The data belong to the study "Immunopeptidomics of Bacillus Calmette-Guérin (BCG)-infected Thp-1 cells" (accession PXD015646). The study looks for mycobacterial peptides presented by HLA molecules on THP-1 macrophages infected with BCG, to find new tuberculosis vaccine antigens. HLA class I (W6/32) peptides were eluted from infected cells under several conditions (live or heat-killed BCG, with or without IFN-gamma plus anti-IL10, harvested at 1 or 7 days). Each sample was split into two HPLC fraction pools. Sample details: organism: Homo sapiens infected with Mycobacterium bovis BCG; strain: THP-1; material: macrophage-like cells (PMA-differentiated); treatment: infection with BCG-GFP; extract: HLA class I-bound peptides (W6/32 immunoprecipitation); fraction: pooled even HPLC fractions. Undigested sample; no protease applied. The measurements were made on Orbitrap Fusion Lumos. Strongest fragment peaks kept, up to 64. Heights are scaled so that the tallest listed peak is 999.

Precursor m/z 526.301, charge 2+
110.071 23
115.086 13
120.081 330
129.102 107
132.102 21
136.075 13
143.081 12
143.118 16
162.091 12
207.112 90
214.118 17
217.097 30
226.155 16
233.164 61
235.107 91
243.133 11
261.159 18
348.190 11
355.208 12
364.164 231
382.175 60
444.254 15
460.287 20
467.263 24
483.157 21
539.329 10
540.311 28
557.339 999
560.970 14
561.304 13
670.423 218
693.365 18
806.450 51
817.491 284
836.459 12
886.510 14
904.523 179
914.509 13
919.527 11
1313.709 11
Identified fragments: y1 (132.102), y4 (460.287), y5 (557.339), y6 (670.423), y7 (817.491), y8 (904.523), b2 (235.107), b3 (382.175), b6 (693.365), y5-H2O (539.329), y5-NH3 (540.311), y8-H2O (886.510), y8-NH3²⁺ (444.254), b2-H2O (217.097), b3-H2O (364.164), a2 (207.112), internal-FL-CO (233.164), internal-FL (261.159), internal-SFL (348.190), internal-PTR (355.208), immonium F (120.081)
Best match: FSFLPTRAL
How sure: 0.99
Mods: none
Elemental formula: C51H78N12O12
Monoisotopic mass: 1050.5862 Da
Share of listed intensity explained: 87%
Source protein: F-box only protein 46 (FBXO46, Q6PJ61)